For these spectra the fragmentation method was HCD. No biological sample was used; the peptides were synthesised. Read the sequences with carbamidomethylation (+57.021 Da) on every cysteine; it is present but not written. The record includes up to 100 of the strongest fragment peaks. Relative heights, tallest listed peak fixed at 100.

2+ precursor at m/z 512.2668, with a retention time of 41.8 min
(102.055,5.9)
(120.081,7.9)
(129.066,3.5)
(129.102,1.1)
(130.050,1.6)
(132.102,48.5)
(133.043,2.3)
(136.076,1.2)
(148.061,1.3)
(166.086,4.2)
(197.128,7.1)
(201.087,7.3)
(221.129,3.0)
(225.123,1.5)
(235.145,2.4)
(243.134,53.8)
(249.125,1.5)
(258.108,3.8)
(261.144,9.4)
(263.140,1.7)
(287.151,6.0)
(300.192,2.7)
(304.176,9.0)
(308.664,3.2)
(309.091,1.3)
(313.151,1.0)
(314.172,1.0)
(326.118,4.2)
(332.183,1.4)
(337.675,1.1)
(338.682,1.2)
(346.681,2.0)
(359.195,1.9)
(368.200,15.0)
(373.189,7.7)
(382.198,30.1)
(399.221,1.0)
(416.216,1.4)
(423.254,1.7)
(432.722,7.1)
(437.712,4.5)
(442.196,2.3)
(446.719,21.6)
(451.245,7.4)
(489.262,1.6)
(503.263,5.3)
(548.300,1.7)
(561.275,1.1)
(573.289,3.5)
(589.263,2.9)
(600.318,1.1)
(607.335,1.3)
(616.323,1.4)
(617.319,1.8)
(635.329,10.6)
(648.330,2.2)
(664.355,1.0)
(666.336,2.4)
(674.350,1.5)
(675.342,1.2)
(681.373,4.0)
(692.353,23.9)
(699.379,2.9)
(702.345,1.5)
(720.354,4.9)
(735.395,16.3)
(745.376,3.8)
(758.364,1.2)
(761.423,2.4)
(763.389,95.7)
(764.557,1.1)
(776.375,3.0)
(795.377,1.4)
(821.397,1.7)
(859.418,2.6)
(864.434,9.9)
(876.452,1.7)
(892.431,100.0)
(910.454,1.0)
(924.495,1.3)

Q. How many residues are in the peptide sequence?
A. Peptide length = 9 residues.

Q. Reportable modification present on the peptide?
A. No reportable modification.

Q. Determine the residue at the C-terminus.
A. Leucine or isoleucine [L/I].

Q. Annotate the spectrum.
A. 132.102 -> y1 +L | 261.144 -> y2 +E | 332.183 -> y3 +A | 573.289 -> y6 +PSG | 720.354 -> y7 +F | 876.452 -> y8 +R | 304.176 -> b2 +FR | 451.245 -> b3 +F | 548.300 -> b4 +P | 635.329 -> b5 +S | 692.353 -> b6 +G | 346.681 -> b6²⁺ | 763.389 -> b7 +A | 382.198 -> b7²⁺ | 892.431 -> b8 +E | 446.719 -> b8²⁺ | 243.134 -> y2-H2O | 314.172 -> y3-H2O | 702.345 -> y7-H2O | 287.151 -> b2-NH3 | 617.319 -> b5-H2O | 337.675 -> b6-H2O²⁺ | 745.376 -> b7-H2O | 373.189 -> b7-H2O²⁺ | 437.712 -> b8-H2O²⁺ | 423.254 -> a3 | 607.335 -> a5 | 664.355 -> a6 | 735.395 -> a7 | 864.434 -> a8 | 503.263 -> precursor-H2O²⁺ | 129.066 -> internal GA | 201.087 -> internal AE | 258.108 -> internal GAE | 313.151 -> internal PSGA | 442.196 -> internal PSGAE | 102.055 -> imm(E) | 120.081 -> imm(F)

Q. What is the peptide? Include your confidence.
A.
* FRFPSGAEL, 99%